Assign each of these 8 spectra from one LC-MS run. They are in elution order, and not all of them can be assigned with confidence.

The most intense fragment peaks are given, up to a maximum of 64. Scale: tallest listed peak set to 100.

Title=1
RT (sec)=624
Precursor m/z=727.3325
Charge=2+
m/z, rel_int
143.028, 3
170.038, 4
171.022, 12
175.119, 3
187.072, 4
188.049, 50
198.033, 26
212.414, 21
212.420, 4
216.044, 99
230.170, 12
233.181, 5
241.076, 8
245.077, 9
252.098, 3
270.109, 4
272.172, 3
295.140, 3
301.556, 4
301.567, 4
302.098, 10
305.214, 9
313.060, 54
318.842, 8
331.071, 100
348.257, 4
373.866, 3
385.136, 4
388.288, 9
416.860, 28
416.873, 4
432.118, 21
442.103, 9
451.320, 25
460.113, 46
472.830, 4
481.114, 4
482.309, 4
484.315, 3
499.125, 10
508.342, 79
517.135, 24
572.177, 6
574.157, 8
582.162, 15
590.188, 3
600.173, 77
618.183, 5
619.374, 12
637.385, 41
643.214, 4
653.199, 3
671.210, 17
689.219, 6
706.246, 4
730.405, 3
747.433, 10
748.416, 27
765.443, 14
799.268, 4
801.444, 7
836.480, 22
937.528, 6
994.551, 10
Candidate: [Acetyl]-SY[Phospho]C[Carbamidomethyl]RQEGK[TMTpro] (possible); else [Acetyl]-S[Phospho]YC[Carbamidomethyl]RQEGK[TMTpro] (unlikely)
Too few site-determining ions to place the modification firmly.
Precursor neutral mass: 1452.650 Da
Peak labels (top candidate):
  451.320 y1 +K[TMTpro]
  508.342 y2 +G
  637.385 y3 +E
  765.443 y4 +Q
  619.374 y3-H2O
  747.433 y4-H2O
  748.416 y4-NH3
  216.044 imm(Y(ph))
  305.214 tag ion

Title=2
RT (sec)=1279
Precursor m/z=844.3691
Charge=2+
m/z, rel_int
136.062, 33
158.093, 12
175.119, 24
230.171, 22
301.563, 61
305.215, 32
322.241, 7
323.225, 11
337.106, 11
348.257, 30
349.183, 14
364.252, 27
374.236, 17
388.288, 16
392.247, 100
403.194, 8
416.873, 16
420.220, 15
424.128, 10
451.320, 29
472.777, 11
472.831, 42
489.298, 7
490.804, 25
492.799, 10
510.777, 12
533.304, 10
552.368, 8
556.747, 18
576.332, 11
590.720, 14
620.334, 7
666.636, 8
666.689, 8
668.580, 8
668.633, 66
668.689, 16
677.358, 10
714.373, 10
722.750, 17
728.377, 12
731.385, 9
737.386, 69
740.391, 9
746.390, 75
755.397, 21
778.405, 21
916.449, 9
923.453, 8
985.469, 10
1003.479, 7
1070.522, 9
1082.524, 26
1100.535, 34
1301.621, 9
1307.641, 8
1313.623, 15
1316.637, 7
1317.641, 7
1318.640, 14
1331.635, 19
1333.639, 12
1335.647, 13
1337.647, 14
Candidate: [TMTpro]-SPSS[Phospho]S[Phospho]TGSIASSR (probable)
Mods: a TMTpro tag on the N-terminus, phosphorylation on S4 and phosphorylation on S5
Calculated monoisotopic mass: 1686.7188 Da
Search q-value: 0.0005
Precursor neutral mass: 1686.724 Da
Peak labels:
  175.119 y1 +R
  349.183 y3 +SS
  420.220 y4 +A
  533.304 y5 +I
  620.334 y6 +S
  677.358 y7 +G
  778.405 y8 +T
  392.247 b1 +[TMTpro]-S
  489.298 b2 +P
  576.332 b3 +S
  158.093 y1-NH3
  403.194 y4-NH3
  364.252 a1
  305.215 tag ion

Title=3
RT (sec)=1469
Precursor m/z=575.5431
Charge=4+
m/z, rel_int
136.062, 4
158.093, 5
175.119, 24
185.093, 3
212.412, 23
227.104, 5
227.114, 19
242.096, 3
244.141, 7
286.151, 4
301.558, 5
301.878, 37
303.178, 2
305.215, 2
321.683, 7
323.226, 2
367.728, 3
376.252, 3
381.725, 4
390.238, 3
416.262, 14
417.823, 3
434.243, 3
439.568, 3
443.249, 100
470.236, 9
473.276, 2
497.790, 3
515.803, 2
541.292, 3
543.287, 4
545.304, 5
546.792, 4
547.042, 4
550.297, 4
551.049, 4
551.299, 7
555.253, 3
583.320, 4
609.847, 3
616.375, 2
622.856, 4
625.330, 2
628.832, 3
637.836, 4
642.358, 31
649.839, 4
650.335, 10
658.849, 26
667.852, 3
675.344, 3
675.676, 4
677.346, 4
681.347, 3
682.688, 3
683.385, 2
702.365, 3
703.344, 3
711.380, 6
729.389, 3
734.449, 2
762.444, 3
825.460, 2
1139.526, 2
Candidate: [TMTpro]-ARTES[Phospho]RDVDSRPEIQR (probable); else [TMTpro]-ARTESRDVDS[Phospho]RPEIQR (unlikely)
Too few site-determining ions to place the modification firmly.
Mods: a TMTpro tag on the N-terminus and phosphorylation on S5
Calculated monoisotopic mass: 2298.1402 Da
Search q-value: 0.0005
Precursor neutral mass: 2298.143 Da
Peak labels (top candidate):
  175.119 y1 +R
  303.178 y2 +Q
  416.262 y3 +I
  545.304 y4 +E
  642.358 y5 +P
  321.683 y5²⁺
  443.249 y7²⁺ +SR
  550.297 y9²⁺ +VD
  376.252 b1 +[TMTpro]-A
  762.444 b4 +RTE
  381.725 b4²⁺
  158.093 y1-NH3
  286.151 y2-NH3
  625.330 y5-NH3
  434.243 y7-H2O²⁺
  541.292 y9-H2O²⁺
  677.346 y11-NH3²⁺
  616.375 b3-NH3
  658.849 b9-H3PO4²⁺
  702.365 b10-H3PO4²⁺
  734.449 a4
  551.049 precursor-H3PO4⁴⁺
  227.104 int. PE
  244.141 int. SR
  470.236 int. SRPE
  305.215 tag ion
  551.299 precursor-H3PO4⁴⁺+i

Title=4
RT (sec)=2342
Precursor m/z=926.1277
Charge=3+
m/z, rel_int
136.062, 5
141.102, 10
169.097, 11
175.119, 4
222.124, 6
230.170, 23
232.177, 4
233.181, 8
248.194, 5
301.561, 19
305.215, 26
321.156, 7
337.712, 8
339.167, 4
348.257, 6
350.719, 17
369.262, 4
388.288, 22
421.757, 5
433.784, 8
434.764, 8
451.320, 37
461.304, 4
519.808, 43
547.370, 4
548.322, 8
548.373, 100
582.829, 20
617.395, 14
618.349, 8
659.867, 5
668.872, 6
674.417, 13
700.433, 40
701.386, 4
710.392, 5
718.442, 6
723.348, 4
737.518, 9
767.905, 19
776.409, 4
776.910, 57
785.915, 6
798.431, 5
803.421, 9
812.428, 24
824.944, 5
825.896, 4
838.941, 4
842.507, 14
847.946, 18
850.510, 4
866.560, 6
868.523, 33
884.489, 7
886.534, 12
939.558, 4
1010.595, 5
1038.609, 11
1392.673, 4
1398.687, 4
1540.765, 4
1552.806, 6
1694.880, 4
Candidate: [TMTpro]-K[TMTpro]EGDGS[Phospho]ATTDAAPATS[Phospho]PK[TMTpro] (confident)
Mods: a TMTpro tag on the N-terminus, a TMTpro tag on K1, phosphorylation on S6, phosphorylation on S16 and a TMTpro tag on K18
Calculated monoisotopic mass: 2775.3551 Da
Precursor neutral mass: 2775.361 Da
Peak labels:
  451.320 y1 +K[TMTpro]
  548.373 y2 +P
  737.518 b1 +[TMTpro]-K[TMTpro]
  369.262 b1²⁺
  866.560 b2 +E
  433.784 b2²⁺
  1038.609 b4 +GD
  519.808 b4²⁺
  548.322 b5²⁺ +G
  825.896 b10²⁺
  617.395 y3-H3PO4
  718.442 y4-H3PO4
  886.534 y6-H3PO4
  582.829 b6-H3PO4²⁺
  618.349 b7-H3PO4²⁺
  668.872 b8-H3PO4²⁺
  1552.806 b10-H3PO4
  776.910 b10-H3PO4²⁺
  812.428 b11-H3PO4²⁺
  1694.880 b12-H3PO4
  847.946 b12-H3PO4²⁺
  141.102 int. AP-CO
  169.097 int. AP
  305.215 tag ion

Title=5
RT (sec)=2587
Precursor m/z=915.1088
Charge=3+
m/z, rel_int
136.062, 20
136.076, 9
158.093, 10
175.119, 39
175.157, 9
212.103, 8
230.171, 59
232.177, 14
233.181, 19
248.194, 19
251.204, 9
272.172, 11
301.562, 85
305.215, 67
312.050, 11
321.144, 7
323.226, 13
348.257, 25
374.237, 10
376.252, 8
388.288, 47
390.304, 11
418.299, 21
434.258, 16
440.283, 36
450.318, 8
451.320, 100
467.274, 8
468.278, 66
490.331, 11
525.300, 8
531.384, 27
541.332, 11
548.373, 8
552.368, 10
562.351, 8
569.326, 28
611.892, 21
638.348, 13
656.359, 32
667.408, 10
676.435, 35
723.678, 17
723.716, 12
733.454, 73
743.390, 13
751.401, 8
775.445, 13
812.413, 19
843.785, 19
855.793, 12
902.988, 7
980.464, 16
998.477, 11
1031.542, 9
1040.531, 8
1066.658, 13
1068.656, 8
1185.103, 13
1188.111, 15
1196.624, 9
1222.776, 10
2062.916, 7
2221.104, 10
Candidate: [TMTpro]-YTSSS[Phospho]ADS[Phospho]EEGK[TMTpro]GPQK[TMTpro] (confident)
Mods: a TMTpro tag on the N-terminus, phosphorylation on S5, phosphorylation on S8, a TMTpro tag on K12 and a TMTpro tag on K16
Calculated monoisotopic mass: 2742.2972 Da
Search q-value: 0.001
Precursor neutral mass: 2742.305 Da
Peak labels:
  451.320 y1 +K[TMTpro]
  676.435 y3 +PQ
  733.454 y4 +G
  1222.776 y6 +GK[TMTpro]
  611.892 y6²⁺
  468.278 b1 +[TMTpro]-Y
  569.326 b2 +T
  656.359 b3 +S
  743.390 b4 +S
  562.351 y2-NH3
  667.408 y7-H2O²⁺
  775.445 y9-H3PO4²⁺
  638.348 b3-H2O
  812.413 b5-H3PO4
  998.477 b7-H3PO4
  440.283 a1
  541.332 a2
  136.076 imm(Y)
  305.215 tag ion

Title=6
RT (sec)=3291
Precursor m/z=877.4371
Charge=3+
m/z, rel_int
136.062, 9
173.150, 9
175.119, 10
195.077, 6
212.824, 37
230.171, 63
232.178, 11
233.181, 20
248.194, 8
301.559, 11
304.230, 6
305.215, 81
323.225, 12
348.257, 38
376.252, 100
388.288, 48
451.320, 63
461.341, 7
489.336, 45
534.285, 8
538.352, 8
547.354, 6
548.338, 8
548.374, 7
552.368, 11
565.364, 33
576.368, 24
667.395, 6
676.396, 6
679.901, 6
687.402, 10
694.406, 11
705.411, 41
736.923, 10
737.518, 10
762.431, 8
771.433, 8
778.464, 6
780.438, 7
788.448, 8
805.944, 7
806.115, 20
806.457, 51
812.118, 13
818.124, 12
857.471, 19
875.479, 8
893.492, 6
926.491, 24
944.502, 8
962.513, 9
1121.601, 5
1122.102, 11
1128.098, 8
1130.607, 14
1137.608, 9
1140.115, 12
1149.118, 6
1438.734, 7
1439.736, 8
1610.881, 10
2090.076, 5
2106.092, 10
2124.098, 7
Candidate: [TMTpro]-ALSETSS[Phospho]NK[TMTpro]S[Phospho]YENK[TMTpro] (likely); else [TMTpro]-ALSETS[Phospho]SNK[TMTpro]S[Phospho]YENK[TMTpro] (unlikely)
Too few site-determining ions to place the modification firmly.
Precursor neutral mass: 2629.289 Da
Peak labels (top candidate):
  451.320 y1 +K[TMTpro]
  565.364 y2 +N
  694.406 y3 +E
  857.471 y4 +Y
  376.252 b1 +[TMTpro]-A
  489.336 b2 +L
  576.368 b3 +S
  705.411 b4 +E
  806.457 b5 +T
  893.492 b6 +S
  547.354 y2-H2O
  548.338 y2-NH3
  676.396 y3-H2O
  926.491 y5-H3PO4
  1439.736 y6-NH3
  679.901 y6-H3PO4²⁺
  736.923 y7-H3PO4²⁺
  687.402 b4-H2O
  788.448 b5-H2O
  875.479 b6-H2O
  962.513 b7-H3PO4
  348.257 a1
  461.341 a2
  548.374 a3
  778.464 a5
  305.215 tag ion

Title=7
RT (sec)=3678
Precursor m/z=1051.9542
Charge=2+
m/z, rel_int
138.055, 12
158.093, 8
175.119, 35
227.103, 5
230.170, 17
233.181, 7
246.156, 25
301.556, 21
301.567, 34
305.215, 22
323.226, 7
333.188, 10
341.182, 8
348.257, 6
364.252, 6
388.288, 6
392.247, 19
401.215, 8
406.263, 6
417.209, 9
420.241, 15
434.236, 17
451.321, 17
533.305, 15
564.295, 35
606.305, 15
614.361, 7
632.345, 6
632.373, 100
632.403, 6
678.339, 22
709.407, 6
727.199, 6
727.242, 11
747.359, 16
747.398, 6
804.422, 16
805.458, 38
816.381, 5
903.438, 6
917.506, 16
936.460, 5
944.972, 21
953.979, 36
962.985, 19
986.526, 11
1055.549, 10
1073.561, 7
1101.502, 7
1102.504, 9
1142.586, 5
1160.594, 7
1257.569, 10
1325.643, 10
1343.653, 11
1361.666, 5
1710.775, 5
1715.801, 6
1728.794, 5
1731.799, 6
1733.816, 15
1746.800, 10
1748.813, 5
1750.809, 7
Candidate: [TMTpro]-SGDNS[Phospho]SSS[Phospho]LGDVVTGTR (probable); else [TMTpro]-SGDNS[Phospho]SS[Phospho]SLGDVVTGTR (unlikely)
Too few site-determining ions to place the modification firmly.
Mods: a TMTpro tag on the N-terminus, phosphorylation on S5 and phosphorylation on S8
Calculated monoisotopic mass: 2101.8891 Da
Precursor neutral mass: 2101.894 Da
Peak labels (top candidate):
  175.119 y1 +R
  333.188 y3 +GT
  434.236 y4 +T
  533.305 y5 +V
  632.373 y6 +V
  747.398 y7 +D
  804.422 y8 +G
  917.506 y9 +L
  392.247 b1 +[TMTpro]-S
  564.295 b3 +GD
  678.339 b4 +N
  158.093 y1-NH3
  417.209 y4-NH3
  614.361 y6-H2O
  986.526 y10-H3PO4
  1073.561 y11-H3PO4
  1160.594 y12-H3PO4
  747.359 b5-H3PO4
  364.252 a1
  305.215 tag ion

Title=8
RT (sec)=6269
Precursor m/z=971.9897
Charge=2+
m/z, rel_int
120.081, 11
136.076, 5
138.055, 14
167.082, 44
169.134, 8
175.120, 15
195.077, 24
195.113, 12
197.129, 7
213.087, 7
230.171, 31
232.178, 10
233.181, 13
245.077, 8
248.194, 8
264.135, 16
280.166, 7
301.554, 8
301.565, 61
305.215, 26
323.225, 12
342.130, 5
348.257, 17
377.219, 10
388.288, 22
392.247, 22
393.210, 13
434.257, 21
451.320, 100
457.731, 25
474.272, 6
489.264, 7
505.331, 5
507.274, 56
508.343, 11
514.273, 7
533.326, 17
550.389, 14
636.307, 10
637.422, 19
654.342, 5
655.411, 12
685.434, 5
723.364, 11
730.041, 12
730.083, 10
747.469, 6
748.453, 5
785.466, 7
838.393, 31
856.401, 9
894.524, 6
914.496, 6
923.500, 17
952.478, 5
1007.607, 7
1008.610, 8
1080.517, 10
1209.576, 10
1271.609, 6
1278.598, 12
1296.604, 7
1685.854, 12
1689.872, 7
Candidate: [TMTpro]-SDFS[Phospho]DLEQSVK[TMTpro] (confident)
Mods: a TMTpro tag on the N-terminus, phosphorylation on S4 and a TMTpro tag on K11
Calculated monoisotopic mass: 1941.9582 Da
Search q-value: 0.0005
Precursor neutral mass: 1941.965 Da
Peak labels:
  451.320 y1 +K[TMTpro]
  550.389 y2 +V
  637.422 y3 +S
  894.524 y5 +EQ
  1007.607 y6 +L
  392.247 b1 +[TMTpro]-S
  507.274 b2 +D
  654.342 b3 +F
  747.469 y4-H2O
  748.453 y4-NH3
  489.264 b2-H2O
  723.364 b4-H3PO4
  838.393 b5-H3PO4
  1080.517 b7-H3PO4
  120.081 imm(F)
  305.215 tag ion
  1008.610 y6+i

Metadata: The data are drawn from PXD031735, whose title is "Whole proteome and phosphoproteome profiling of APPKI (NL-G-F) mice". The specimen is from Mus musculus. Experimental condition: material: brain. Protease: trypsin. Which instrument and fragmentation? Q Exactive HF and HCD.